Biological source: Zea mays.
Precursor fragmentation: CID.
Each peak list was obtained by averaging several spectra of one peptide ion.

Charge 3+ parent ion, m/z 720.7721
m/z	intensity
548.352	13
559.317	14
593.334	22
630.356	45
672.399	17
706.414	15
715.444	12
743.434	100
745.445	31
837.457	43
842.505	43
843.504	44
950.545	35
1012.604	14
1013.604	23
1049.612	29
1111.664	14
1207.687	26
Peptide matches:
- KYAPVAIVIGVVLMLFWLK - near certain, 99%
PTMs: none; Elemental formula: C109H174N22O21S; Theoretical neutral mass: 2159.2945 Da; Residues the ladder does not order: K1-V5, I9-G10, F16-K19
Fragment assignments:
548.352	13	none
559.317	14	b5
593.334	22	y4
630.356	45	b6
672.399	17	none
706.414	15	y5
715.444	12	a7
743.434	100	b7
745.445	31	none
837.457	43	y6
842.505	43	b8
843.504	44	b8 M+1
950.545	35	y7
1012.604	14	b10
1013.604	23	none
1049.612	29	y8
1111.664	14	b11
1207.687	26	none